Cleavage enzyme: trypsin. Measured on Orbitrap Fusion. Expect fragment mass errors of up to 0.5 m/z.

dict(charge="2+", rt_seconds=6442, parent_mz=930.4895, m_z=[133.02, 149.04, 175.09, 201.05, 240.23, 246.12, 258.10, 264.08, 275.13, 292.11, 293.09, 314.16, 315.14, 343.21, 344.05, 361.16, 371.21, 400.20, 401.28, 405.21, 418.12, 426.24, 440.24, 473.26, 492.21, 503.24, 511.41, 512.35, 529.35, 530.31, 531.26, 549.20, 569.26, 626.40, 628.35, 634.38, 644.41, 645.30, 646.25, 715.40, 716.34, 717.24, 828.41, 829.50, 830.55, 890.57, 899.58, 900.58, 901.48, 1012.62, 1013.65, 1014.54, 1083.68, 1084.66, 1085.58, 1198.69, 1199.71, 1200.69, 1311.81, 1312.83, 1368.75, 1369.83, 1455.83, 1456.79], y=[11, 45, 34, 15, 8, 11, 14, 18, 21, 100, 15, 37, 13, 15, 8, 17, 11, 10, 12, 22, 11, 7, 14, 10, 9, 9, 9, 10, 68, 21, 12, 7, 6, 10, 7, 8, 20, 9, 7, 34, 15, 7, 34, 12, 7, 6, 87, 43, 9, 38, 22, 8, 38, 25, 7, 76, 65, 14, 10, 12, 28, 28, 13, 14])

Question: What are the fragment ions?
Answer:
m/z 175.09: y1
m/z 401.28: y3
m/z 529.35: y4
m/z 644.41: y5
m/z 715.40: y6
m/z 828.41: y7
m/z 899.58: y8
m/z 1012.62: y9
m/z 1083.68: y10
m/z 1198.69: y11
m/z 1311.81: y12
m/z 1368.75: y13
m/z 1455.83: y14
m/z 292.11: b2
m/z 405.21: b3
m/z 492.21: b4
m/z 549.20: b5
m/z 511.41: y4-H2O
m/z 512.35: y4-NH3
m/z 626.40: y5-H2O
m/z 264.08: a2
m/z 634.38: a6
m/z 530.31: y4 isotope
m/z 645.30: y5 isotope
m/z 716.34: y6 isotope
m/z 829.50: y7 isotope
m/z 900.58: y8 isotope
m/z 1013.65: y9 isotope
m/z 1084.66: y10 isotope
m/z 1199.71: y11 isotope
m/z 1369.83: y13 isotope
m/z 1456.79: y14 isotope

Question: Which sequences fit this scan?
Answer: {"MC[Carbamidomethyl]LSGIDAIALADQLIR": 0.99}

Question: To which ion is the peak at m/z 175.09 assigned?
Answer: mz=175.09; ion=y1; description=the last residue (R), charge 1+